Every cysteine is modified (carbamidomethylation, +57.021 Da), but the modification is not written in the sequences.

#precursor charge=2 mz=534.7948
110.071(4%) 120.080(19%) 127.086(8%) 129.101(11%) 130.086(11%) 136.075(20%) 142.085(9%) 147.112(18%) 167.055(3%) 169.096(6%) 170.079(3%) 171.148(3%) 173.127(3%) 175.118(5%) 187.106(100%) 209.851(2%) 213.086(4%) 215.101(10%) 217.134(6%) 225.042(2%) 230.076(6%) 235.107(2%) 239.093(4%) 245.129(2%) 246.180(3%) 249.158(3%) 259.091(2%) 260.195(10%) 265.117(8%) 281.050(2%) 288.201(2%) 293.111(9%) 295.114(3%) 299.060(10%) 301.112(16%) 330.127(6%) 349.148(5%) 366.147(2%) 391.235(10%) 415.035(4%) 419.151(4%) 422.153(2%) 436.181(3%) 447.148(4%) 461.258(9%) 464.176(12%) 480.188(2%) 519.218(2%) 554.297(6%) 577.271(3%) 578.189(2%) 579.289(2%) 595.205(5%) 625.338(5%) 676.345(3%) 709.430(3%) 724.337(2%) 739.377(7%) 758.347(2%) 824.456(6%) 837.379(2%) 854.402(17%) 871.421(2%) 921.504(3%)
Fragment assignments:
- y1 +K, 147.112
- y2 +V, 246.180
- y6, 709.430
- y7 +D, 824.456
- y8 +P, 921.504
- y8++, 461.258
- b2 +FP, 245.129
- b6, 724.337
- y1-H2O, 129.101
- y1-NH3, 130.086
- a2, 217.134
- immonium H, 110.071
- immonium F, 120.080
Shortlist:
  FPDLNHVVK [99%]
Modifications: none
Formula: C50H77N13O13
Calculated mass: 1067.5764 Da
Precursor error: -1.2 ppm
Share of listed intensity explained: 21%
Bond coverage: 6 of 8
Precursor neutral mass: 1067.575 Da
Residues the ladder does not order: L4-H6
Likely co-fragmented peptide: DVDNAYMIK [z=2] - b2 215.101, y2 260.195, b3 330.127, y3 391.235, y4 554.297, y5 625.338, y6 739.377, y7 854.402

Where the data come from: Cleavage enzyme: trypsin. Mass spectrometer: Q Exactive HF-X.